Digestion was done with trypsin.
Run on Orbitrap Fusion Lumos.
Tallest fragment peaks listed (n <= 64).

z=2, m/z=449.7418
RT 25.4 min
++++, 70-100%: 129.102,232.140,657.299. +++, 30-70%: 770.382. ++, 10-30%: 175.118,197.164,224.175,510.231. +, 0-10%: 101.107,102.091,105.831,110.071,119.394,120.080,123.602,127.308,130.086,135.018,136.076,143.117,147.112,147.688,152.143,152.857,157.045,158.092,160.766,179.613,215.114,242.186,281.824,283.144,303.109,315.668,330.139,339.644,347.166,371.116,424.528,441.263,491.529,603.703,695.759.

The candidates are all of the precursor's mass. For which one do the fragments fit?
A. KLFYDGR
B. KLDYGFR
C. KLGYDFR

Final answer: A, KLFYDGR. b and y ions matched in the spectrum: 7 for A, 4 for B and 4 for C.

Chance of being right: 99%
Identified fragments:
175.118 y1
232.140 y2
347.166 y3
510.231 y4
657.299 y5
770.382 y6
242.186 b2
158.092 y1-NH3
215.114 y2-NH3
330.139 y3-NH3
224.175 b2-H2O
101.107 a1
120.080 imm F
136.076 imm Y